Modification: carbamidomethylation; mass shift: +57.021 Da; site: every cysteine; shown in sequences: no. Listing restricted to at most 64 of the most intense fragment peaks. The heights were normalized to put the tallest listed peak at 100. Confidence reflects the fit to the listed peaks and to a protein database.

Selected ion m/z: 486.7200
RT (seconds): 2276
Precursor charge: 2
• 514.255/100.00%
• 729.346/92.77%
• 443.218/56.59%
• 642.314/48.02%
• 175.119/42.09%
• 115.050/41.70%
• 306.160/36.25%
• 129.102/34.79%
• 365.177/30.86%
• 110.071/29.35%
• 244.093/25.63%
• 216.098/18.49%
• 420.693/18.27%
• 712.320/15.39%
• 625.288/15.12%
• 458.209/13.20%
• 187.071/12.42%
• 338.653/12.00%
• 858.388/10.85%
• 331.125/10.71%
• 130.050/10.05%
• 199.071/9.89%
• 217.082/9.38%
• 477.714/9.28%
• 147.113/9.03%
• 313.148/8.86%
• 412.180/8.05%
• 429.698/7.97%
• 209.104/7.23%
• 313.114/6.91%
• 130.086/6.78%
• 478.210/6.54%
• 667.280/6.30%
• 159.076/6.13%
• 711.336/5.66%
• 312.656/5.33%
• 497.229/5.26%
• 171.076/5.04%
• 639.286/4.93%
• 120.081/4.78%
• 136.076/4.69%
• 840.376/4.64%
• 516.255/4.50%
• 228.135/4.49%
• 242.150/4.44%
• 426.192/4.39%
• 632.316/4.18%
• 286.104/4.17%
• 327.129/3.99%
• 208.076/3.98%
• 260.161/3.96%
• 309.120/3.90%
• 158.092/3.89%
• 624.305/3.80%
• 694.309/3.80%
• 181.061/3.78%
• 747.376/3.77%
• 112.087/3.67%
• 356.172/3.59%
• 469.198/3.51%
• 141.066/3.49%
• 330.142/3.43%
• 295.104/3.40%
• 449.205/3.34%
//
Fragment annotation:
| m/z | ion |
|---|---|
| 110.071 | immonium H |
| 112.087 | immonium R-17 |
| 115.050 | b2 |
| 158.092 | y1-17 |
| 159.076 | int(GE-28) |
| 175.119 | y1 |
| 187.071 | int(GE) |
| 199.071 | int(ES-18) |
| 209.104 | int(AH) |
| 216.098 | a3 |
| 217.082 | int(ES) |
| 244.093 | b3 |
| 306.160 | y2 |
| 313.114 | b4-18 |
| 313.148 | y5-17^2 |
| 331.125 | b4 |
| 356.172 | y6-18^2 |
| 365.177 | y6^2 |
| 420.693 | y7-18^2 |
| 426.192 | y3-17 |
| 429.698 | y7^2 |
| 443.218 | y3 |
| 449.205 | y8-18^2 |
| 458.209 | y8^2 |
| 477.714 | precursor-18^2 |
| 478.210 | precursor-17^2 |
| 497.229 | y4-17 |
| 514.255 | y4 |
| 625.288 | y5-17 |
| 639.286 | a7 |
| 642.314 | y5 |
| 667.280 | b7 |
| 711.336 | y6-18 |
| 712.320 | y6-17 |
| 729.346 | y6 |
| 840.376 | y7-18 |
| 858.388 | y7 |
Match: GGESQAHMR
Assignment confidence: confident
Mods: none; Formula: C37H61N15O14S; Precursor mass error: +1.2 ppm; Share of listed intensity explained: 81%; Bond coverage: 8 of 8; Residues the ladder does not order: none

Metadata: The peptides come from proteins digested with trypsin. Tandem mass spectra were obtained on Orbitrap Exploris 480 by means of HCD fragmentation.